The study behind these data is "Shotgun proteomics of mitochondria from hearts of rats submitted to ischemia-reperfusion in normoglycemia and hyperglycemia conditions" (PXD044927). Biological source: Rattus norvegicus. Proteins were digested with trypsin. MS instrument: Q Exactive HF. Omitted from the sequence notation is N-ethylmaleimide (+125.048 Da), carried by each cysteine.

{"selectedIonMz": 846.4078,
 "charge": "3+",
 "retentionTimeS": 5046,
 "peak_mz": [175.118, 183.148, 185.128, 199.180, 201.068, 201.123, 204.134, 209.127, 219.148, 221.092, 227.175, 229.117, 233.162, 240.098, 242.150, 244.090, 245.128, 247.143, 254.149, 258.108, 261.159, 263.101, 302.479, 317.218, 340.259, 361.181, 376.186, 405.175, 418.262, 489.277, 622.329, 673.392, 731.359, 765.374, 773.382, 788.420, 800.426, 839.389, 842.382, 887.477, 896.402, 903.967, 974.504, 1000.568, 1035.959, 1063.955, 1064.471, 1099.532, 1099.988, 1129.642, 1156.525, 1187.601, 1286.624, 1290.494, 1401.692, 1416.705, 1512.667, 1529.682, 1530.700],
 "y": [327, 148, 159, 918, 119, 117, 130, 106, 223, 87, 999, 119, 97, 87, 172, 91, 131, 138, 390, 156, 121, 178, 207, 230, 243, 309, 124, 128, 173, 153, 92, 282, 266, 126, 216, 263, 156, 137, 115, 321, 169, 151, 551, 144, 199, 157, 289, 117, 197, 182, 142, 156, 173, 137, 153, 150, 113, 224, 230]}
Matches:
1. LLLAGYDDFNCNVWDALKADR (prob. 0.99)
Molecular formula: C114H169N29O35S; Precursor error: -1.6 ppm; Bond coverage: 12 of 20; Residues the ladder does not order: G5-D7, D8-F9, N10-C11, N12-V13, A16-L17, A19-D20
Fragment assignments: y1 175.118; y3 361.181; y4 489.277; y6 673.392; y7 788.420; y8 974.504; y10 1187.601; y12 1529.682; y12(2+) 765.374; y14(2+) 896.402; y17(2+) 1063.955; b2 227.175; b3 340.259; y12-17 1512.667; a2 199.180; int(LAG) 242.150